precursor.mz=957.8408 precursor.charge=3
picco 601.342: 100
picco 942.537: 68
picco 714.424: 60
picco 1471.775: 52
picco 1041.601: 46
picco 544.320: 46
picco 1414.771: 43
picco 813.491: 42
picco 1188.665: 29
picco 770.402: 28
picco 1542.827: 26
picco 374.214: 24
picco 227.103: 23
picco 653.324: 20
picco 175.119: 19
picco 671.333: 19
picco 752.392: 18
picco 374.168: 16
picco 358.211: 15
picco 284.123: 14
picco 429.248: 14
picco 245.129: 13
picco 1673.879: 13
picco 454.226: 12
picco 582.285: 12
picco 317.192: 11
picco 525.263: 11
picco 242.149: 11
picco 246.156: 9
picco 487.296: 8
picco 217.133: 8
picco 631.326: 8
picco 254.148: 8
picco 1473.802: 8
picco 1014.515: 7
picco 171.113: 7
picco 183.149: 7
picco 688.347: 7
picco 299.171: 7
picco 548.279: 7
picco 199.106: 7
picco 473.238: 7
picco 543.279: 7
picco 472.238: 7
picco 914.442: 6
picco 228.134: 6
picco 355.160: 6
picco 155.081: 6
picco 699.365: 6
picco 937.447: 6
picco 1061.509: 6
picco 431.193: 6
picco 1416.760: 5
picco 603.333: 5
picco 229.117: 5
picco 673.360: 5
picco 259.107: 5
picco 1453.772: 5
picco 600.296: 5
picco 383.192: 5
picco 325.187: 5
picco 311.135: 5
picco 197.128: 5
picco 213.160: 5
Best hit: AVATEAQVPFLAMAGPEFVEVIGGLGAAR
Certainty: high, 99%
Molecular formula: C130H207N33O38S
Monoisotopic mass: 2870.5001 Da
Mass error: +0.2 ppm
Bonds covered: 23 of 28
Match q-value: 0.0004
Neutral mass: 2870.501 Da
Residues the ladder does not order: A1-V2, T4-E5, P9-F10, L11-A12, P16-E17
Fragment ions: {"601.342": "y7", "942.537": "y10", "714.424": "y8", "1471.775": "y15", "1041.601": "y11", "544.320": "y6", "1414.771": "y14", "813.491": "y9", "1188.665": "y12", "770.402": "b8", "1542.827": "y16", "374.214": "y4", "227.103": "internal PE", "653.324": "b7-H2O", "175.119": "y1", "671.333": "b7", "752.392": "b8-H2O", "374.168": "internal PEF", "358.211": "internal PFL", "284.123": "internal GPE", "429.248": "internal PFLA", "245.129": "internal PF", "1673.879": "y17", "454.226": "b5-H2O", "317.192": "y3", "525.263": "b6-H2O", "242.149": "b3", "246.156": "y2", "487.296": "y5", "217.133": "internal PF-CO", "631.326": "internal PFLAMA", "1014.515": "b10", "171.113": "b2", "299.171": "internal AQV", "199.106": "internal PE-CO", "473.238": "internal PEFV", "543.279": "b6", "472.238": "b5", "228.134": "internal QV", "355.160": "internal AGPE", "155.081": "internal GP", "699.365": "y14-NH3(2+)", "431.193": "internal GPEF", "229.117": "internal VE", "1453.772": "y15-H2O", "325.187": "b4-H2O", "197.128": "internal VP", "213.160": "internal VI"}

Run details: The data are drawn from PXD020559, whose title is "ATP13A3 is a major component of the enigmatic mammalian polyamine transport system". In terms of species, the sample is from Cricetulus griseus. Experimental condition: strain: CHO cells; material: cells; extract: membrane fraction. The peptides result from digestion with trypsin. Analysis was carried out on Q Exactive HF. Fragment m/z values are singly charged equivalents where a charge could be assigned, and as recorded otherwise.